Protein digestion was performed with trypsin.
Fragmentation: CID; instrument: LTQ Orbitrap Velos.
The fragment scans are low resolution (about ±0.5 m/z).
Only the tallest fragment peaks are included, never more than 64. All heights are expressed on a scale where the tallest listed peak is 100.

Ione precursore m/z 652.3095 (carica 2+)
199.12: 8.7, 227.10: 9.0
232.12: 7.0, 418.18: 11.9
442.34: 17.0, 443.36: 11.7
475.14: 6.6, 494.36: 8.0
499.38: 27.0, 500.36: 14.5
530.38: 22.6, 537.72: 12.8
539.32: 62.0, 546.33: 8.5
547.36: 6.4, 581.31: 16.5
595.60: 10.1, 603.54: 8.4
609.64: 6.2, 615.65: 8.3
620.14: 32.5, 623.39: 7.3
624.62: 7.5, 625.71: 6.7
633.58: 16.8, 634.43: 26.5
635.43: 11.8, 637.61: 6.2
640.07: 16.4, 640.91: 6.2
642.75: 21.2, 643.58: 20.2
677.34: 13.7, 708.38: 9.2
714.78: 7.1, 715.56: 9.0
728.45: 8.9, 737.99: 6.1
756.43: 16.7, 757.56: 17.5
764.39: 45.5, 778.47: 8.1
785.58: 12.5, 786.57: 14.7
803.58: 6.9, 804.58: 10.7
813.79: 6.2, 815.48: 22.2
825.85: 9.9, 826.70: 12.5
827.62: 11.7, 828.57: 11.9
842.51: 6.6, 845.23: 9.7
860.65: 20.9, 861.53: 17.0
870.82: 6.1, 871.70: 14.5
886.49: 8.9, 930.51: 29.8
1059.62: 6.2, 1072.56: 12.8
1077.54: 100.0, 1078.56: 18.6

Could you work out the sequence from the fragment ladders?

The precursor's neutral mass is 1302.604 Da, given m/z 652.3095 and charge 2+.

y ladder, starting at 19.018 for water plus a proton, read from the C-terminus:
y2 232.12: +213.10 = tentatively G + R, or N + V, order unknown
y3 418.18: +186.06 = W
y4 581.31: +163.13 = Y
y5 728.45: +147.14 = perhaps F, or M(+15.99)
y6 815.48: +87.03 = S
y7 930.51: +115.03 = D
y8 1077.54: +147.03 = F
Delta (MH+ - last y): 226.07 = tentatively E + P, or L/I + L/I, order unknown

b series, N-terminal residue first, counted from a proton (1.007):
b ion 886.49: +885.48 = unidentified residues
b ion 1072.56: +186.07 = W
Mass difference, last b ion to MH+ minus H2O: 213.04 = tentatively G + R, or N + V, order unknown

Combined: <gap 226.07>FDS<gap 147.14>YW<gap 213.10>. These steps give only the mass of each gap.

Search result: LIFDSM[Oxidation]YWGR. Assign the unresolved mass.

LI accounts for the 226.07 gap (calc. 226.168).
M[Oxidation] accounts for the 147.14 gap (calc. 147.035).
GR accounts for the 213.10 gap (calc. 213.123).
The whole peptide comes to 1302.607 Da, against 1302.604 measured.

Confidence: 0.99
What each peak is: 232.12 = y2, 418.18 = y3, 539.32 = y8^2, 581.31 = y4, 728.45 = y5, 815.48 = y6, 886.49 = b7, 930.51 = y7, 1059.62 = y8-H2O, 1072.56 = b8, 1077.54 = y8, 1078.56 = y8 iso1